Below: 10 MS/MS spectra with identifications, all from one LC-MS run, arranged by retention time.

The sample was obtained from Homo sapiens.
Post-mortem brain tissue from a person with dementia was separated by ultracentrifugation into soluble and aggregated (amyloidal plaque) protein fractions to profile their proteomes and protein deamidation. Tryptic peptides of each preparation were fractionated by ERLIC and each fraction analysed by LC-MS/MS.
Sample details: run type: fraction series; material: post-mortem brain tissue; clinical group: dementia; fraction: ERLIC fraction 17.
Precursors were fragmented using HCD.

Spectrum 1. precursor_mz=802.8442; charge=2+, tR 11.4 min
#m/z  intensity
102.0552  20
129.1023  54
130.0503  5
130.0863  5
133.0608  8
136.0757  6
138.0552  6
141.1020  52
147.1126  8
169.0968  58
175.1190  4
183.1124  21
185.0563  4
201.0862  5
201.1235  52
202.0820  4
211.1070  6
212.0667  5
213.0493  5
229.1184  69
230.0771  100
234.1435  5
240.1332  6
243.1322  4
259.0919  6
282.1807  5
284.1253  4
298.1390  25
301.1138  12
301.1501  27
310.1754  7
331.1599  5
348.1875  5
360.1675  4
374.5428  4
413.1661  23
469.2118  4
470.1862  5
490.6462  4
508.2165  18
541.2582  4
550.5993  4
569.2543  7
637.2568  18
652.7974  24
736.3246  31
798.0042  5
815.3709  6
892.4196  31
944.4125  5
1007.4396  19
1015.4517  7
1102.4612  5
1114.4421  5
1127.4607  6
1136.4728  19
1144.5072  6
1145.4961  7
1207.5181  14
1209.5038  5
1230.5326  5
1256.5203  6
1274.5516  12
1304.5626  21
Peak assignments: 147.1126: y1; 234.1435: y2; 348.1875: y3; 508.2165: y4; 637.2568: y5; 736.3246: y6; 892.4196: y8; 1007.4396: y9; 1136.4728: y10; 1207.5181: y11; 1304.5626: y12; 652.7974: y12++; 230.0771: b2; 301.1138: b3; 469.2118: b5; 129.1023: y1-H2O; 130.0863: y1-NH3; 331.1599: y3-NH3; 212.0667: b2-H2O; 213.0493: b2-NH3; 202.0820: a2; 240.1332: APA internal; 298.1390: PAE internal; 413.1661: PAED internal; 470.1862: PAEDG internal; 569.2543: PAEDGV internal; 102.0552: immonium E
Proposed sequence: DNAPAEDGVVEC[+57.0215]NSK
Confidence: confident, 99%
Monoisotopic mass: 1603.6784 Da
Bonds covered: 12 of 14
Source protein: Protein NDRG4 (NDRG4, Q9ULP0)
Location: 235-249
Taxon: Homo sapiens
Order not shown by the fragments: D1-N2, G8-V9

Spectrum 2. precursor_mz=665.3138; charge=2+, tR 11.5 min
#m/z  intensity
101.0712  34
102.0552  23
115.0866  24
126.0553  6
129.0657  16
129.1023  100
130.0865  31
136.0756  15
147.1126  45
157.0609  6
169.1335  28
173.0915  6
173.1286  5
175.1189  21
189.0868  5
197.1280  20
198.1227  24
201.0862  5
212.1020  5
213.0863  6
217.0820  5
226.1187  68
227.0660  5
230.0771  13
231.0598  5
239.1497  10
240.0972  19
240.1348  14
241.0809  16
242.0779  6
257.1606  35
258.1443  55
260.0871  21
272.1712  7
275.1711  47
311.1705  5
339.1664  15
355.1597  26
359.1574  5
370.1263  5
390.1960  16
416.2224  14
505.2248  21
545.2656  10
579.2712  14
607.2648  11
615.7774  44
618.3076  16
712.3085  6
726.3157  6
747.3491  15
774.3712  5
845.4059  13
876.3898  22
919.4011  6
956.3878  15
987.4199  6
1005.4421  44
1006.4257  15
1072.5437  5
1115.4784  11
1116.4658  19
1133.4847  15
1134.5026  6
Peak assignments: 147.1126: y1; 275.1711: y2; 390.1960: y3; 505.2248: y4; 618.3076: y5; 747.3491: y6; 876.3898: y7; 1005.4421: y8; 1133.4847: y9; 615.7774: y10++; 197.1280: b2; 712.3085: b6; 129.1023: y1-H2O; 130.0865: y1-NH3; 257.1606: y2-H2O; 258.1443: y2-NH3; 987.4199: y8-H2O; 1115.4784: y9-H2O; 1116.4658: y9-NH3; 607.2648: y10-NH3++; 169.1335: a2; 198.1227: PQ-CO internal; 226.1187: PQ internal; 231.0598: DD internal; 355.1597: PQE internal; 101.0712: immonium Q; 102.0552: immonium E
Proposed sequence: VPQEEELDDQK
Confidence: confident, 99%
Monoisotopic mass: 1328.6096 Da
Bonds covered: 10 of 10
Source protein: X-ray repair cross-complementing protein 6 (XRCC6, P12956)
Location: 414-424
Taxon: Homo sapiens
Order not shown by the fragments: none

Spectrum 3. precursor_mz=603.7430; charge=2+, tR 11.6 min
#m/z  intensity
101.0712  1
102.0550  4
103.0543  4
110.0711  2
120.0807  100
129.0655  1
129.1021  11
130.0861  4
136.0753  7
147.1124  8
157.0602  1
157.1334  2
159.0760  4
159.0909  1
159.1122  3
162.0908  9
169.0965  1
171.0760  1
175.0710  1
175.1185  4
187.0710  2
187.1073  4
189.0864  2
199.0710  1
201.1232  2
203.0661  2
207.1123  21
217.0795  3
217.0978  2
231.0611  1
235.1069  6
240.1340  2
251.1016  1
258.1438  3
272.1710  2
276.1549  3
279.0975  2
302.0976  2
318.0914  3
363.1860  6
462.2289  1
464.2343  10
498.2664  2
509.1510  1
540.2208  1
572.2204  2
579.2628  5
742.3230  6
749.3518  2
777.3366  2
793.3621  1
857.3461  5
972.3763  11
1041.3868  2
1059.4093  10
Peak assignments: 147.1124: y1; 276.1549: y2; 363.1860: y3; 464.2343: y4; 579.2628: y5; 742.3230: y6; 857.3461: y7; 972.3763: y8; 1059.4093: y9; 235.1069: b2; 129.1021: y1-H2O; 130.0861: y1-NH3; 258.1438: y2-H2O; 217.0978: b2-H2O; 207.1123: a2; 171.0760: TS-H2O internal; 175.0710: SD-CO internal; 189.0864: TS internal; 199.0710: DT-H2O internal; 203.0661: SD internal; 217.0795: DT internal; 231.0611: DD internal; 251.1016: DY-CO internal; 279.0975: DY internal; 318.0914: SDD internal; 509.1510: DDYD internal; 102.0550: immonium E; 120.0807: immonium F; 136.0753: immonium Y
Proposed sequence: FSDDYDTSEK
Confidence: confident, 99%
Monoisotopic mass: 1205.4724 Da
Bonds covered: 9 of 9
Source protein: Synaptojanin-1 (SYNJ1, O43426)
Location: 789-798
Taxon: Homo sapiens
Order not shown by the fragments: none

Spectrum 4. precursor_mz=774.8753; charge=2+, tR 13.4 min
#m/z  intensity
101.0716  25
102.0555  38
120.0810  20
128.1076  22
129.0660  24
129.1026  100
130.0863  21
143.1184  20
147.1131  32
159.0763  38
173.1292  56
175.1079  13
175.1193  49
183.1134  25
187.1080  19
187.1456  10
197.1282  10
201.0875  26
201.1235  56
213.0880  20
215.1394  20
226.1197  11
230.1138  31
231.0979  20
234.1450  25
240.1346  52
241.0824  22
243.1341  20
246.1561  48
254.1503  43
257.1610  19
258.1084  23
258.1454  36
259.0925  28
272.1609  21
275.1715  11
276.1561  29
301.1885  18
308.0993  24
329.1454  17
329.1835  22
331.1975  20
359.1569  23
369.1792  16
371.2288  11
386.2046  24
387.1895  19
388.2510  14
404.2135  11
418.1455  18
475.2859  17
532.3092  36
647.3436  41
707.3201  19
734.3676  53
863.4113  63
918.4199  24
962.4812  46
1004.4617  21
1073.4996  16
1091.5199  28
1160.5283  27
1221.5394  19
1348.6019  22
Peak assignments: 147.1131: y1; 275.1715: y2; 388.2510: y3; 475.2859: y4; 532.3092: y5; 647.3436: y6; 734.3676: y7; 863.4113: y8; 962.4812: y9; 1091.5199: y10; 201.1235: b2; 258.1454: b3; 329.1835: b4; 129.1026: y1-H2O; 130.0863: y1-NH3; 257.1610: y2-H2O; 371.2288: y3-NH3; 1073.4996: y10-H2O; 183.1134: b2-H2O; 240.1346: b3-H2O; 173.1292: a2; 301.1885: a4; 230.1138: TGA internal; 258.1084: GAE internal; 359.1569: TGAE internal; 386.2046: GSLQ internal; 101.0716: immonium Q; 102.0555: immonium E
Proposed sequence: VTGAEEVESN[+0.9840]GSLQK
Confidence: confident, 99%
Monoisotopic mass: 1547.7315 Da
Bonds covered: 13 of 14
Source protein: Calpain-2 catalytic subunit (CAPN2, P17655)
Location: 266-280
Taxon: Homo sapiens
Order not shown by the fragments: V1-T2

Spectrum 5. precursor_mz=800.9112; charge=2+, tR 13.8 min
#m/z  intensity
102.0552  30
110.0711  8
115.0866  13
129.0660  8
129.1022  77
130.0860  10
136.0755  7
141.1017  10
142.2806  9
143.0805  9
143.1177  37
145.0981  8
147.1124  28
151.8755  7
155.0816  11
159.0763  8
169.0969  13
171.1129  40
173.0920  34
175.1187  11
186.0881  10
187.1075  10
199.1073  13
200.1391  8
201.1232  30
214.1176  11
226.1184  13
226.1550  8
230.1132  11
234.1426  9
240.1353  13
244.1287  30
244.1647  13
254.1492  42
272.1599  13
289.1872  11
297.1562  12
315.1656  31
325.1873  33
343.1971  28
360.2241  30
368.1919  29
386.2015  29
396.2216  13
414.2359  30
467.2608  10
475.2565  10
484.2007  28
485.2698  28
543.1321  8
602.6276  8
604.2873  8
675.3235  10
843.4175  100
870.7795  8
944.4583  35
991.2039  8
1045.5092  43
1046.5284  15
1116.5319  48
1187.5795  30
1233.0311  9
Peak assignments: 147.1124: y1; 289.1872: y3; 360.2241: y4; 475.2565: y5; 604.2873: y6; 675.3235: y7; 843.4175: y9; 944.4583: y10; 1045.5092: y11; 1116.5319: y12; 1187.5795: y13; 171.1129: b2; 272.1599: b3; 343.1971: b4; 414.2359: b5; 485.2698: b6; 129.1022: y1-H2O; 130.0860: y1-NH3; 200.1391: y2-H2O; 201.1232: y2-NH3; 254.1492: b3-H2O; 325.1873: b4-H2O; 396.2216: b5-H2O; 467.2608: b6-H2O; 143.1177: a2; 244.1647: a3; 115.0866: AA-CO internal; 141.1017: PA-CO internal; 143.0805: AA internal; 145.0981: TA-CO internal; 155.0816: TA-H2O internal; 169.0969: PA internal; 173.0920: TA internal; 199.1073: TP internal; 214.1176: AAA internal; 226.1184: TAA-H2O internal; 240.1353: PAA internal; 244.1287: TAA internal; 315.1656: TAAA internal; 484.2007: PAAED internal; 102.0552: immonium E
Proposed sequence: AVTAAAATTPAAEDAAAK
Confidence: confident, 99%
Monoisotopic mass: 1599.8104 Da
Bonds covered: 14 of 17
Source protein: Neuromodulin (GAP43, P17677)
Location: 173-190
Taxon: Homo sapiens
Order not shown by the fragments: A1-V2, P10-A11

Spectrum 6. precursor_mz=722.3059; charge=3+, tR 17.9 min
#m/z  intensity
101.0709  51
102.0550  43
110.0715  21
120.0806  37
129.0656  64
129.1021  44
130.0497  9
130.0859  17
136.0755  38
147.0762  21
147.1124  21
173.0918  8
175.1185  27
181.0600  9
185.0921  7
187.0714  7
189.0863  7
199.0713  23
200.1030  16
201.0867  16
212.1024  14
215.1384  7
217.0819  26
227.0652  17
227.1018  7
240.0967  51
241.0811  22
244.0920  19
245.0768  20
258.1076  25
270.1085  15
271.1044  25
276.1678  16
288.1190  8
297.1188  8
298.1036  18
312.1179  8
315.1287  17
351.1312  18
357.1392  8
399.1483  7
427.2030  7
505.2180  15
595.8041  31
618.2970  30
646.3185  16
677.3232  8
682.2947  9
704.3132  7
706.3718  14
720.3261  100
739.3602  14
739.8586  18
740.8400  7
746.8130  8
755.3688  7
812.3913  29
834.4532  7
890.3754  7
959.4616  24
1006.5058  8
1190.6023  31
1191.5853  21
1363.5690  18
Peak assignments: 271.1044: y2; 427.2030: y3; 755.3688: y6; 812.3913: y7; 959.4616: y8; 1363.5690: y12; 682.2947: y12++; 746.8130: y13++; 890.3754: y16++; 258.1076: b2; 240.0967: b2-H2O; 241.0811: b2-NH3; 102.0550: a1; 270.1085: DTA-H2O internal; 288.1190: DTA internal; 101.0709: immonium Q; 110.0715: immonium H; 120.0806: immonium F
Proposed sequence: EQQDTAESSDDFGSQLRHD
Confidence: confident, 99%
Monoisotopic mass: 2163.8941 Da
Bonds covered: 9 of 18
Source protein: Protein bassoon (BSN, Q9UPA5)
Location: 795-813
Taxon: Homo sapiens
Order not shown by the fragments: E1-Q2, D4-A6, S8-D11, S14-L16, H18-D19

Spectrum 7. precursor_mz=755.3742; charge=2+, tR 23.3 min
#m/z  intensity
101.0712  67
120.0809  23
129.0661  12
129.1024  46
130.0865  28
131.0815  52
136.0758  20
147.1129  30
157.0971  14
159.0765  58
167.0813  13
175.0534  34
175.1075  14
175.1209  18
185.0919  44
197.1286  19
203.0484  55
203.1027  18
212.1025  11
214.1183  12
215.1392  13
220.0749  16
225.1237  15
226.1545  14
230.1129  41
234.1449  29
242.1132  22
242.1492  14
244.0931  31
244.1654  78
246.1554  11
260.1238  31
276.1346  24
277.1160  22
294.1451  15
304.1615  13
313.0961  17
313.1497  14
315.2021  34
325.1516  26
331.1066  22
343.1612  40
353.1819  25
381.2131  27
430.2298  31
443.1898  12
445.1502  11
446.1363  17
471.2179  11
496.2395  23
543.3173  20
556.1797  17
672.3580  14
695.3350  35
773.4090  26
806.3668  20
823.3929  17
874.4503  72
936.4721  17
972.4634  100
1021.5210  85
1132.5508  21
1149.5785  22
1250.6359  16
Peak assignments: 147.1129: y1; 244.1654: y2; 315.2021: y3; 430.2298: y4; 543.3173: y5; 672.3580: y6; 773.4090: y7; 874.4503: y8; 1021.5210: y9; 1149.5785: y10; 1250.6359: y11; 159.0765: b2; 260.1238: b3; 129.1024: y1-H2O; 130.0865: y1-NH3; 226.1545: y2-H2O; 1132.5508: y10-NH3; 242.1132: b3-H2O; 343.1612: b4-H2O; 471.2179: b5-H2O; 131.0815: a2; 175.1075: TT-CO internal; 185.0919: TT-H2O internal; 203.1027: TT internal; 212.1025: TQ-H2O internal; 230.1129: TQ internal; 276.1346: QF internal; 101.0712: immonium Q; 120.0809: immonium F
Proposed sequence: SATTQFTTEIDAPK
Confidence: confident, 99%
Monoisotopic mass: 1508.7359 Da
Bonds covered: 12 of 13
Source protein: Tenascin-R (TNR, Q92752)
Location: 585-598
Taxon: Homo sapiens
Order not shown by the fragments: S1-A2

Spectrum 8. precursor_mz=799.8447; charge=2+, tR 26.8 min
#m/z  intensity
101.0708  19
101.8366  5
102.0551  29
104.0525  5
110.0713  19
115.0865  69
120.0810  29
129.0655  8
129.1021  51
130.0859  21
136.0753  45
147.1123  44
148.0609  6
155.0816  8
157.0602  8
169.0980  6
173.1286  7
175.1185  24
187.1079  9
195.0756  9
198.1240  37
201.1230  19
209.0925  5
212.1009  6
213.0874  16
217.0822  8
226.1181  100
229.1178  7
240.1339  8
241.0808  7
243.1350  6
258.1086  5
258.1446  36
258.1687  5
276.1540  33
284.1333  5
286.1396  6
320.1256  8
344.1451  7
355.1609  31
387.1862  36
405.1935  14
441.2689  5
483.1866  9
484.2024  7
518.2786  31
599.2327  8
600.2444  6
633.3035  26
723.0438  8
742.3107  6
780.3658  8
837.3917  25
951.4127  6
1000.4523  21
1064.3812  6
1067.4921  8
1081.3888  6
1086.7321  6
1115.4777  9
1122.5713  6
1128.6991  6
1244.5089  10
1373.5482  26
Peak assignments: 147.1123: y1; 276.1540: y2; 405.1935: y3; 518.2786: y4; 633.3035: y5; 780.3658: y6; 837.3917: y7; 1000.4523: y8; 1115.4777: y9; 1244.5089: y10; 1373.5482: y11; 226.1181: b2; 355.1609: b3; 484.2024: b4; 599.2327: b5; 1081.3888: b9; 129.1021: y1-H2O; 130.0859: y1-NH3; 258.1446: y2-H2O; 387.1862: y3-H2O; 742.3107: y12-H2O++; 209.0925: b2-NH3; 1064.3812: b9-NH3; 198.1240: a2; 201.1230: DI-CO internal; 229.1178: DI internal; 258.1086: QE internal; 483.1866: DYGF internal; 101.0708: immonium Q; 102.0551: immonium E; 120.0810: immonium F; 136.0753: immonium Y
Proposed sequence: PQEEDYGFDIEEK
Confidence: confident, 99%
Monoisotopic mass: 1597.6784 Da
Bonds covered: 11 of 12
Source protein: Phosphatidylinositol 3,4,5-trisphosphate-dependent Rac exchanger 1 protein (PREX1, Q8TCU6)
Location: 630-642
Taxon: Homo sapiens
Order not shown by the fragments: P1-Q2

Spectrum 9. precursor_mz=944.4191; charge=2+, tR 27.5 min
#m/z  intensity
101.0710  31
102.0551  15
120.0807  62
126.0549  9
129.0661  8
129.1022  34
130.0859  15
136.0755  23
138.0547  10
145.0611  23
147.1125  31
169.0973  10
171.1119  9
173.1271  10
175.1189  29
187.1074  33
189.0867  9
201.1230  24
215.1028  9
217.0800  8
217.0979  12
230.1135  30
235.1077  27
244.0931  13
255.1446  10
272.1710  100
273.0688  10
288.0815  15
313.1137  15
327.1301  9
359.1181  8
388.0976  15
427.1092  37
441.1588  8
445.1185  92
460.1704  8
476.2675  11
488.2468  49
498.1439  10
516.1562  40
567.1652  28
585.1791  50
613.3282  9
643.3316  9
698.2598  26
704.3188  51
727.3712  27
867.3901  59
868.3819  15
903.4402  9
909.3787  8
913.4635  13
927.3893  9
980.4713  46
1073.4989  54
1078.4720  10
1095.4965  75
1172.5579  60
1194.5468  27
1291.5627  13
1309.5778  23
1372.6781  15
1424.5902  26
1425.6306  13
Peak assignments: 175.1189: y1; 272.1710: y2; 488.2468: y4; 704.3188: y6; 867.3901: y7; 980.4713: y8; 1095.4965: y9; 1194.5468: y10; 1309.5778: y11; 235.1077: b2; 255.1446: y2-NH3; 1078.4720: y9-NH3; 1291.5627: y11-H2O; 217.0979: b2-H2O; 187.1074: DV-CO internal; 189.0867: ST internal; 215.1028: DV internal; 217.0800: TD internal; 230.1135: TQ internal; 244.0931: QD internal; 359.1181: QDD internal; 460.1704: TQDD internal; 101.0710: immonium Q; 102.0551: immonium E; 120.0807: immonium F; 136.0755: immonium Y
Proposed sequence: FSTQDDVDLYTDSEPR
Confidence: confident, 99%
Monoisotopic mass: 1886.8170 Da
Bonds covered: 10 of 15
Source protein: Spermatogenesis-associated protein 2 (SPATA2, Q9UM82)
Location: 329-344
Taxon: Homo sapiens
Order not shown by the fragments: F1-S2, T3-D5, T11-D12, S13-E14

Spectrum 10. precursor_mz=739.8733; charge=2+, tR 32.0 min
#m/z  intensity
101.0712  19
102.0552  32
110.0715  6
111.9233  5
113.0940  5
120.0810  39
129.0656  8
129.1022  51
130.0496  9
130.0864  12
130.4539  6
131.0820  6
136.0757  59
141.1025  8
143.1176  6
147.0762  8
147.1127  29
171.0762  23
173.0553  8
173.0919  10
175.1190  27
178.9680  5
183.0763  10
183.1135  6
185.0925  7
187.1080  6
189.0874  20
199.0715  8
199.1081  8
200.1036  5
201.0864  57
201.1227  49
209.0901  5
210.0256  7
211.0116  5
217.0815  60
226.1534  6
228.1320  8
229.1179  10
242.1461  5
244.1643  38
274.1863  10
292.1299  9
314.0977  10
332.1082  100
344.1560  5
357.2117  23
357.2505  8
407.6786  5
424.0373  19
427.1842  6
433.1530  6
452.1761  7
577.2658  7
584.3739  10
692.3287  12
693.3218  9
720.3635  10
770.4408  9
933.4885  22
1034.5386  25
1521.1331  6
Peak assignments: 147.1127: y1; 244.1643: y2; 357.2505: y3; 584.3739: y5; 770.4408: y7; 933.4885: y8; 1034.5386: y9; 217.0815: b2; 332.1082: b3; 129.1022: y1-H2O; 130.0864: y1-NH3; 226.1534: y2-H2O; 199.0715: b2-H2O; 314.0977: b3-H2O; 427.1842: b4-H2O; 189.0874: a2; 201.1227: DI-CO internal; 228.1320: LN internal; 229.1179: DI internal; 136.0757: immonium Y
Proposed sequence: TN[+0.9840]DITYADLNLPK
Confidence: confident, 99%
Monoisotopic mass: 1477.7300 Da
Bonds covered: 9 of 12
Source protein: Tyrosine-protein phosphatase non-receptor type substrate 1 (SIRPA, P78324)
Location: 424-436
Taxon: Homo sapiens
Order not shown by the fragments: T1-N2, A7-D8, L9-N10